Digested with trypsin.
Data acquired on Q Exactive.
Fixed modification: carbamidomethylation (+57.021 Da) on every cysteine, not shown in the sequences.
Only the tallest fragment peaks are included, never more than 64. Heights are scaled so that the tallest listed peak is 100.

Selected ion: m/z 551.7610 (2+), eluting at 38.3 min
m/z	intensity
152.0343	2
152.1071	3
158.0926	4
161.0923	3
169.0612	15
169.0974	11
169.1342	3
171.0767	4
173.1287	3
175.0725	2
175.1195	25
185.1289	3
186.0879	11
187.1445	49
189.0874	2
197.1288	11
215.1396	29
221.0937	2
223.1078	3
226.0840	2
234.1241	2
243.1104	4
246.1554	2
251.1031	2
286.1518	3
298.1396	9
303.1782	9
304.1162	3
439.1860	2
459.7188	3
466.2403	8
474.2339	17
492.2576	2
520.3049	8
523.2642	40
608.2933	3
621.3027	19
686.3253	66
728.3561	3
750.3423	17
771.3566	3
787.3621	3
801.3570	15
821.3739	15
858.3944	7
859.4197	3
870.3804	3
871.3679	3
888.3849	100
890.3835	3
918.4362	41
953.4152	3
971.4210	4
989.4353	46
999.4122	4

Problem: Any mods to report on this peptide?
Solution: No reportable modification.

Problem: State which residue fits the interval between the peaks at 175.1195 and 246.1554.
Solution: Measured gap 71.0359 versus residue mass 71.0371: a match to alanine (A).

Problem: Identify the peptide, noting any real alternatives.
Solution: ITSDYGYGAR - near certain

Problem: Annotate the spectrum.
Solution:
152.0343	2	unknown
152.1071	3	unknown
158.0926	4	y1-NH3
161.0923	3	internal TS-CO
169.0612	15	unknown
169.0974	11	unknown
169.1342	3	unknown
171.0767	4	internal TS-H2O
173.1287	3	unknown
175.0725	2	unknown
175.1195	25	y1
185.1289	3	unknown
186.0879	11	unknown
187.1445	49	a2
189.0874	2	internal TS
197.1288	11	b2-H2O
215.1396	29	b2
221.0937	2	internal YG
223.1078	3	unknown
226.0840	2	unknown
234.1241	2	unknown
243.1104	4	unknown
246.1554	2	y2
251.1031	2	unknown
286.1518	3	y3-NH3
298.1396	9	unknown
303.1782	9	y3
304.1162	3	internal TSD
439.1860	2	unknown
459.7188	3	unknown
466.2403	8	y4
474.2339	17	unknown
492.2576	2	unknown
520.3049	8	unknown
523.2642	40	y5
608.2933	3	unknown
621.3027	19	unknown
686.3253	66	y6
728.3561	3	unknown
750.3423	17	unknown
771.3566	3	unknown
787.3621	3	unknown
801.3570	15	y7
821.3739	15	unknown
858.3944	7	unknown
859.4197	3	unknown
870.3804	3	y8-H2O
871.3679	3	y8-NH3
888.3849	100	y8
890.3835	3	unknown
918.4362	41	unknown
953.4152	3	unknown
971.4210	4	y9-H2O
989.4353	46	y9
999.4122	4	unknown